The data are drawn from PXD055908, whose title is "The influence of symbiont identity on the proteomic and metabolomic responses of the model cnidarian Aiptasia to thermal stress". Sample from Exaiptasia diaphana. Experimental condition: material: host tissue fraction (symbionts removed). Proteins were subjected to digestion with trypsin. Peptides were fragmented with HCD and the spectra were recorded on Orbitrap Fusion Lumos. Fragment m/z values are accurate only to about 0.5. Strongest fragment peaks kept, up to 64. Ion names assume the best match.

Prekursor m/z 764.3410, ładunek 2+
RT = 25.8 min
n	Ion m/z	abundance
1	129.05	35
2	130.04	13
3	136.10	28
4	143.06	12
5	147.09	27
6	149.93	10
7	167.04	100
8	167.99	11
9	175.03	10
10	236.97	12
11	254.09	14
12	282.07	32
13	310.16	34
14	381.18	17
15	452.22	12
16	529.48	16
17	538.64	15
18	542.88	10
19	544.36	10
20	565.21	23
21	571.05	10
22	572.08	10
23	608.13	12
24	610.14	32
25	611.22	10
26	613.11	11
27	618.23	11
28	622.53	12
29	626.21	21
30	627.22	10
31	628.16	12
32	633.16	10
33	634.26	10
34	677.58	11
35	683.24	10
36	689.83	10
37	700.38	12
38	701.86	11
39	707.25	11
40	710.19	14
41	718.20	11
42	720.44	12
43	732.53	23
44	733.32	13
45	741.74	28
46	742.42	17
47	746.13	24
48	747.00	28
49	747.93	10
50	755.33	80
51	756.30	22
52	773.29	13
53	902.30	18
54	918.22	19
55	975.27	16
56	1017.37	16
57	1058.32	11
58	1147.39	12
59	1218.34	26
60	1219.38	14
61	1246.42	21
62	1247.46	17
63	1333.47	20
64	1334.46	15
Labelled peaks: 147.09 y1 +K, 310.16 y2 +Y, 381.18 y3 +A, 452.22 y4 +A, 610.14 y6 +GT, 773.29 y7 +Y, 902.30 y8 +E, 1017.37 y9 +D, 1246.42 y11 +TQ, 1333.47 y12 +S, 282.07 b2 +H(+57.02)S, 626.21 b5 +TQD, 918.22 b7 +EY, 975.27 b8 +G, 1147.39 b10 +TA, 1218.34 b11 +A, 129.05 y1-H2O, 608.13 b5-H2O, 1058.32 b9-H2O, 167.04 a1, 254.09 a2, 755.33 p-H2O 2+, 136.10 immonium Y, 611.22 y6 isotope, 627.22 b5 isotope, 1219.38 b11 isotope, 1247.46 y11 isotope, 1334.46 y12 isotope
Assignment: H(+57.02)STQDEYGTAAYK 60%; else (+57.02)-HSTQDEYGTAAYK 30%
The doubt is over which residue is modified.